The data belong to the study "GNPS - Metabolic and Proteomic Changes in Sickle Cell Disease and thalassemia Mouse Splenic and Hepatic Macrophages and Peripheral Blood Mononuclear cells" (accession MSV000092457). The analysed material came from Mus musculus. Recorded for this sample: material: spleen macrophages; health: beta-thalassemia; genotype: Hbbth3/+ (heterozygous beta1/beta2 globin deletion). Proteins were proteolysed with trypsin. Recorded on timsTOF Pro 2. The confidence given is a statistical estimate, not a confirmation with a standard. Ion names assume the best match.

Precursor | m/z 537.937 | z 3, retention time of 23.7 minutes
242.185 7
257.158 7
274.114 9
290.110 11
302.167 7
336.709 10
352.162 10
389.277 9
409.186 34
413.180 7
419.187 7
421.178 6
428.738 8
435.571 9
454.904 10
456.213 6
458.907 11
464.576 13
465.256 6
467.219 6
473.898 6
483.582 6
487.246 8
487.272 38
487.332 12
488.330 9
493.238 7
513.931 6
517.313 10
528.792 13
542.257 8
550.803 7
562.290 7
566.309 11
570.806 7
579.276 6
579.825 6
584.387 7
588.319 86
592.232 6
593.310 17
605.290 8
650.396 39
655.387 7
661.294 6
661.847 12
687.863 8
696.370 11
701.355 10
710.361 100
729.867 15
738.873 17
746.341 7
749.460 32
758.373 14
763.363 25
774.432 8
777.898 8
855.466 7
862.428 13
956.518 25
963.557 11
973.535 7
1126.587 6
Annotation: y5++ at 336.71 | y8 +TAE at 973.54 | y8++ at 487.27 | y10++ +TT at 588.32 | y11++ +F at 661.85 | y12++ +S(-h2o) at 696.37 | y12+++ at 464.58 | y13++ +Y at 777.90 | b3 +GYS(-h2o) at 290.11 | y2-NH3 at 257.16 | y5-NH3 at 655.39 | y7-NH3 at 855.47 | y8-NH3 at 956.52 | y9-H2O++ at 528.79 | y12-NH3++ at 687.86 | b12-NH3++ at 661.29 | internal S(-h2o)FTT at 419.19
Proposed sequence: GYS(-h2o)FTTTAEREIVR (0.35); or none of these (0.65)
Neutral mass: 1610.789 Da